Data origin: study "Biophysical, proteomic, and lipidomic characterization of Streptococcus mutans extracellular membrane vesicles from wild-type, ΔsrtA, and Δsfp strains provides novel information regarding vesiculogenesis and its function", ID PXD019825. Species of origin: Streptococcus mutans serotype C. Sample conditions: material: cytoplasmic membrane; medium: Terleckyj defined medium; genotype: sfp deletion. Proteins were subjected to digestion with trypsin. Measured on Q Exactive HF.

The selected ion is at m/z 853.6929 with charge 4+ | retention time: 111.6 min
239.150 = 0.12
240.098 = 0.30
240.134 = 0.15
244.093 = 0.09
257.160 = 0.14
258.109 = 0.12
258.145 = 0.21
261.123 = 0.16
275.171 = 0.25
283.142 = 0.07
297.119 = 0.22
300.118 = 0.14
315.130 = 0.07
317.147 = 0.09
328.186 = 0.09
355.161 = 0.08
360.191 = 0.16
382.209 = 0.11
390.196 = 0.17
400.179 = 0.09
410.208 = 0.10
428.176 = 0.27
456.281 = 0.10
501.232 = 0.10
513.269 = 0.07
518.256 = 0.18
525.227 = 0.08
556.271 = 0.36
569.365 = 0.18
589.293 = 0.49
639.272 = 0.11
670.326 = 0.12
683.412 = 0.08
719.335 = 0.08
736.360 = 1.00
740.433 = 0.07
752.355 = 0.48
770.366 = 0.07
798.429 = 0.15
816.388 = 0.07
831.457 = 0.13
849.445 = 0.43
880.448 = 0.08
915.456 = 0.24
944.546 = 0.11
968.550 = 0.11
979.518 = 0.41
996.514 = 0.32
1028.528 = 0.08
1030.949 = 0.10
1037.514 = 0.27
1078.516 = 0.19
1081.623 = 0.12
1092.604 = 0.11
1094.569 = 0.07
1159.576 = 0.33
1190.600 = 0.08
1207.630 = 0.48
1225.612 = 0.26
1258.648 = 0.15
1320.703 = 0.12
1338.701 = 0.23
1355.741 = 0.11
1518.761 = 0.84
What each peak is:
* 736.360 = y_6
* 1518.761 = y_12
* 589.293 = y_5
* 752.355 = b_7-18
* 1207.630 = b_11-18
* 849.445 = y_7
* 979.518 = b_9-18
* 556.271 = int(PSDQK)
* 1159.576 = y_9
* 996.514 = y_8
* 240.098 = b_2-18
* 1037.514 = y_17^2+
* 428.176 = int(PSDQ)
* 275.171 = y_2
* 297.119 = b_3-18
* 258.145 = y_2-17
* 518.256 = y_4
* 390.196 = y_3
* 360.191 = int(PYV)
* 261.123 = int(PY)
* 1258.648 = y_10
* 257.160 = y_2-18
* 300.118 = int(PSD)
* 1320.703 = b_12-18
* 670.326 = int(PYVYF)
* 258.109 = b_2
* 1092.604 = b_10-18
* 639.272 = b_6-18
* 410.208 = int(VYF)
* 501.232 = y_4-17
* 456.281 = int(KVID)
* 244.093 = int(DQ)
* 328.186 = int(VID)
* 400.179 = int(GLDN)
* 719.335 = y_6-17
* 525.227 = b_5-18
* 880.448 = b_8-18
* 770.366 = b_7
* 315.130 = b_3
Interpretation: EQGLDNLKVIDLPSDQKPYVYFIFAQDQK
Est. probability: 99%
Alternative assignments: none close
Modified residues: none
Theoretical neutral mass: 3410.7398 Da
Explained intensity: 75%
Measured neutral mass: 3410.742 Da